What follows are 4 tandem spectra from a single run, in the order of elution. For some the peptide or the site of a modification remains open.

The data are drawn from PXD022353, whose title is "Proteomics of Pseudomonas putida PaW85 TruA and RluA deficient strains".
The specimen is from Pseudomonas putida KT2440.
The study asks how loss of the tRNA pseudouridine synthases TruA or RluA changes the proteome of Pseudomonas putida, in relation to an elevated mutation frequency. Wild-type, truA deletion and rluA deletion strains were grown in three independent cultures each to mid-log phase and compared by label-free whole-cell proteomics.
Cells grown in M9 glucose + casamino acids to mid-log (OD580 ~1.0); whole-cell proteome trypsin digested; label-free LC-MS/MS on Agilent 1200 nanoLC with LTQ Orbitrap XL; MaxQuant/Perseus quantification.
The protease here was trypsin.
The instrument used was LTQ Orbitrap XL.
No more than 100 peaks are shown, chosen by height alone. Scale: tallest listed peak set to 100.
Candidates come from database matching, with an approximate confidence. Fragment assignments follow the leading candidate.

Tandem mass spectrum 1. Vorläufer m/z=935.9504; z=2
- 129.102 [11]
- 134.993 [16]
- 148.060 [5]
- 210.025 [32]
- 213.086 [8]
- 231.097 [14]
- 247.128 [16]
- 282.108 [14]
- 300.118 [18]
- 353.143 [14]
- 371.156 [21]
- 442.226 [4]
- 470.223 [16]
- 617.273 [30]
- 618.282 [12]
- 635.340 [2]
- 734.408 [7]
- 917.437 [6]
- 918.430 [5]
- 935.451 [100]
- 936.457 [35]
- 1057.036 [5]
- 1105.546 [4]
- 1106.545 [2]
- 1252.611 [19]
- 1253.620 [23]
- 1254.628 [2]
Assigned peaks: y1 +E (148.06) | y2 +V (247.13) | y6 (617.27) | b2 +TE (231.10) | b5 +IKY (635.34) | b6 +V (734.41) | b9 +QDQ (1105.55) | b10 +F (1252.61) | b2-18 (213.09) | internal-PDS-18 (282.11) | internal-PDS (300.12) | internal-PDSA (371.16) | internal-PDSAV (470.22) | y6 13C (618.28) | b9 13C (1106.55) | b10 13C (1253.62) | b10 13C2 (1254.63)
Matches:
- TEIKYVQDQFPDSAVE selected as M+2 (prob. 0.90)

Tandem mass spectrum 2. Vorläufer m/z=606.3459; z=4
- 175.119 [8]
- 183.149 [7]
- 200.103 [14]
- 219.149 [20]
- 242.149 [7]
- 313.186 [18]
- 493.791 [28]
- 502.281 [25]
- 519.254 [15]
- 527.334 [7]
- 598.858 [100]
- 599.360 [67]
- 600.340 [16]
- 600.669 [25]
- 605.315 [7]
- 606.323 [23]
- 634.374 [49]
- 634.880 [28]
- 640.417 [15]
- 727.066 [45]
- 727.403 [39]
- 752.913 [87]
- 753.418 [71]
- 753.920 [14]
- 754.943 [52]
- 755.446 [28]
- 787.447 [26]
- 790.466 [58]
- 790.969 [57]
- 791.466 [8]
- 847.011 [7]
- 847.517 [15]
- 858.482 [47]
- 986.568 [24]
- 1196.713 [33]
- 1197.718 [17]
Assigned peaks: y1 +R (175.12) | y7 (787.45) | y8 +A (858.48) | y9 +K (986.57) | y9(2+) (493.79) | y11 +PI (1196.71) | y11(2+) (598.86) | y12(2+) +A (634.37) | y15(2+) +GAL (754.94) | y16(2+) +A (790.47) | y17(2+) +I (847.01) | internal-AGA (200.10) | internal-QL (242.15) | internal-IAGA (313.19) | y11(2+) 13C (599.36) | y12(2+) 13C (634.88) | y15(2+) 13C (755.45) | y16(2+) 13C (790.97) | y16(2+) 13C2 (791.47) | y17(2+) 13C (847.52) | y11 13C (1197.72)
Matches:
- GVSAGDQLIAGALAPIKAGNSLQLR selected as M+2 (prob. 0.90)

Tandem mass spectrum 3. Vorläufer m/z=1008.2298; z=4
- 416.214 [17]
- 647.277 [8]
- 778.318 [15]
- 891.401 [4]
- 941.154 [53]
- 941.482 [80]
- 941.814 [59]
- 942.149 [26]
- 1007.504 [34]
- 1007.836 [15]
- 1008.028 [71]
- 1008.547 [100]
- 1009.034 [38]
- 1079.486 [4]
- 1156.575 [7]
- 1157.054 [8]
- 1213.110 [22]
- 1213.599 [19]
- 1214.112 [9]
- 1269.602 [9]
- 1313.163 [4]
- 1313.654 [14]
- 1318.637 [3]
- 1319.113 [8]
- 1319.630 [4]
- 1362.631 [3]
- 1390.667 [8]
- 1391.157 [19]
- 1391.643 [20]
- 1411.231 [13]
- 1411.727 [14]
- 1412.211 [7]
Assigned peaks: y4 (416.21) | y6 +AC(cam) (647.28) | y7 +M (778.32) | y8 +L (891.40) | y10 +ST (1079.49) | b23(2+) (1318.64) | b25(2+) +SG (1390.67)
Matches:
- LGGNLEAHTLEGWGYNYYRLDNVSGPASTLMAC(cam)PDGK selected as M+3 (prob. 0.30)
- LGGN(deam)LEAHTLEGWGYNYYRLDNVSGPASTLMAC(cam)PDGK selected as M+2 (prob. 0.10)
- LGGNLEAHTLEGWGYNYYRLDN(deam)VSGPASTLMAC(cam)PDGK selected as M+2 (prob. 0.10)
- LGGNLEAHTLEGWGYN(deam)YYRLDNVSGPASTLMAC(cam)PDGK selected as M+2 (prob. 0.10)
- another sequence or form (prob. 0.40)

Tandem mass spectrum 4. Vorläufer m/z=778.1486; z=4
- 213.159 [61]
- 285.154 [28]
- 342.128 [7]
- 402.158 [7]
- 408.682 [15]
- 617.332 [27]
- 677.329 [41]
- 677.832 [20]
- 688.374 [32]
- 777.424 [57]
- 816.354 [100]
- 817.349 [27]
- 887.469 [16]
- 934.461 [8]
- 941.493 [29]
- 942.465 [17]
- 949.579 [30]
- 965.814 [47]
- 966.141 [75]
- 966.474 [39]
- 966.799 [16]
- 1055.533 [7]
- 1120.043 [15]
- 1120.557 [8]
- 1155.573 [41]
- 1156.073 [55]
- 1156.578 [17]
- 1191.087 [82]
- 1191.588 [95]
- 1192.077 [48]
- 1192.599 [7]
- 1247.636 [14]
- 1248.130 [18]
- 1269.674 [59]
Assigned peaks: y6 (617.33) | y7 +A (688.37) | y9 +AQ (887.47) | y18(2+) (934.46) | y20(2+) +EL (1055.53) | y21(2+) +E (1120.04) | y22(2+) +A (1155.57) | y23(2+) +A (1191.09) | y24(2+) +I (1247.64) | y29(3+) (965.81) | b2 +VL (213.16) | internal-AVN (285.15) | y29(3+) 13C (966.14) | y29(3+) 13C2 (966.47) | y22(2+) 13C (1156.07) | y22(2+) 13C2 (1156.58) | y23(2+) 13C (1191.59) | y24(2+) 13C (1248.13)
Matches:
- VLADSGAIAAEELSHARDDLSVAQAAVNSAR selected as M+2 (prob. 0.90)